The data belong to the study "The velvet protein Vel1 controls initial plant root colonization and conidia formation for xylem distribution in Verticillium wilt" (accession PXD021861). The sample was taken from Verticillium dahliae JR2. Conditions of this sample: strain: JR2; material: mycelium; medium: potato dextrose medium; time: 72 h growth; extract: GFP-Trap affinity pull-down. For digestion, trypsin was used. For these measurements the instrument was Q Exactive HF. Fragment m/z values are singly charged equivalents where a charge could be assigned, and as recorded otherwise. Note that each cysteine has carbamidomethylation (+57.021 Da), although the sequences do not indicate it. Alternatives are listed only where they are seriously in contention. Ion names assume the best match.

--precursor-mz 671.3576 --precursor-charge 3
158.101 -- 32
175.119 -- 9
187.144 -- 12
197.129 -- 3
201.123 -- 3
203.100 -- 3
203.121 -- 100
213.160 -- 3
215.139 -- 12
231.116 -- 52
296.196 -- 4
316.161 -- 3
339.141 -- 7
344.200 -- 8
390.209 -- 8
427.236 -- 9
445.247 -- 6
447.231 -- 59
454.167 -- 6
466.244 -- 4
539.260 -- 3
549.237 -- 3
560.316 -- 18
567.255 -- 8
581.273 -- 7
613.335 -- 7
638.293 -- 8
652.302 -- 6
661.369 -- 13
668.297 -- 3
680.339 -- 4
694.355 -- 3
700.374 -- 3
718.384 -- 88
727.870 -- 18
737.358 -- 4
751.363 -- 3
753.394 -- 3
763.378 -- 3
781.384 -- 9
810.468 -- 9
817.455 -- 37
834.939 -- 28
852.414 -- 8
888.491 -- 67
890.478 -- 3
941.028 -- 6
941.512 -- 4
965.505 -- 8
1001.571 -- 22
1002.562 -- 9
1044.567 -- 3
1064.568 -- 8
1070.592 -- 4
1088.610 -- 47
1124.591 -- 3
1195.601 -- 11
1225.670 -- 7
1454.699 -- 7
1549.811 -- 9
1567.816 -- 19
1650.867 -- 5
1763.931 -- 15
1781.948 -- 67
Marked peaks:
203.121,a2
718.384,y8
1781.948,y19
888.491,y10
447.231,y5
231.116,b2
1088.610,y12
817.455,y9
834.939,y18(2+)
1001.571,y11
1567.816,y17
560.316,y6
727.870,y16(2+)
1763.931,y19-18
661.369,y7
215.139,int LT
187.144,int LT-28
1195.601,b12
175.119,y1
1549.811,y17-18
427.236,b4-18
344.200,b3
390.209,y4
1225.670,y13
613.335,y13(2+)
941.028,y20(2+)
445.247,b4
1650.867,y18-18
1070.592,y12-18
700.374,y8-18
1124.591,b11
197.129,int LT-18
213.160,int VL
316.161,y3-17
201.123,int SI
Plausible peptides:
1. MVLTLGGDHSIAVGTIGGSAR | near certain
Theoretical neutral mass: 2011.0521 Da | Intensity explained: 81% | Backbone bonds with an ion: 16 of 20 | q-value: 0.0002 | Precursor neutral mass: 2011.051 Da